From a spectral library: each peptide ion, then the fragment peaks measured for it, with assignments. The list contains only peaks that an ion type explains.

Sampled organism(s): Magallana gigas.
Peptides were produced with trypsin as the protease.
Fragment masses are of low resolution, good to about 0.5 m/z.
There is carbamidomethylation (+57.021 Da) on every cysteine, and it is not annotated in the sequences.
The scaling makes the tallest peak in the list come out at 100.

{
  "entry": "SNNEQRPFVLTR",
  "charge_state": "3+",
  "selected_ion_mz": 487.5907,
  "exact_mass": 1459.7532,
  "ions": [[202.08, 9.8, "b2"], [389.33, 9.4, "y3"], [444.96, 33.0, "y7 2+"], [508.97, 49.1, "y8 2+"], [573.51, 35.1, "y9 2+"], [630.55, 100.0, "y10 2+"], [729.35, 5.7, "b6"], [732.46, 21.6, "y6"], [733.46, 6.4, "y6 isotope"]]
}
Confidence: 0.99

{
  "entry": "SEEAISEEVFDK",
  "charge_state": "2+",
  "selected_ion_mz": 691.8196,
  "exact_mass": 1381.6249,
  "ions": [[409.28, 14.8, "y3"], [417.21, 29.3, "b4"], [502.28, 12.9, "a5"], [512.29, 15.5, "b5-H2O"], [530.24, 34.6, "b5"], [617.35, 10.3, "b6"], [637.40, 11.6, "y5"], [648.48, 22.4, "y11 2+"], [682.62, 77.7, "precursor-H2O 2+"], [766.40, 18.0, "y6"], [767.43, 11.4, "y6 isotope"], [853.38, 100.0, "y7"], [854.39, 51.3, "y7 isotope"], [966.45, 27.3, "y8"], [967.48, 13.3, "y8 isotope"], [974.44, 13.4, "b9"], [1037.48, 16.8, "y9"], [1166.51, 13.5, "y10"]]
}
Confidence: 0.99

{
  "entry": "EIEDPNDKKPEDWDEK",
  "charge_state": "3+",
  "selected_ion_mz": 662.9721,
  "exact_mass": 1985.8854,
  "ions": [[258.19, 13.4, "y2-H2O"], [276.21, 20.1, "y2"], [459.70, 4.4, "y7 2+"], [469.23, 5.6, "b4-H2O"], [501.09, 20.4, "y12 3+"], [577.27, 8.6, "y4"], [587.66, 13.5, "y9 2+"], [645.45, 17.0, "y10 2+"], [697.01, 9.1, "b12-H2O 2+"], [706.07, 5.5, "b12 2+"], [751.03, 45.8, "y12 2+"], [808.60, 8.2, "y13 2+"], [821.23, 11.6, "y6"], [847.58, 100.0, "b14-H2O 2+"], [856.56, 58.1, "b14 2+"], [873.05, 24.9, "y14 2+"], [918.36, 9.6, "y7"], [919.37, 4.2, "y7 isotope"], [1051.52, 4.3, "b9-H2O"]]
}
Confidence: 0.99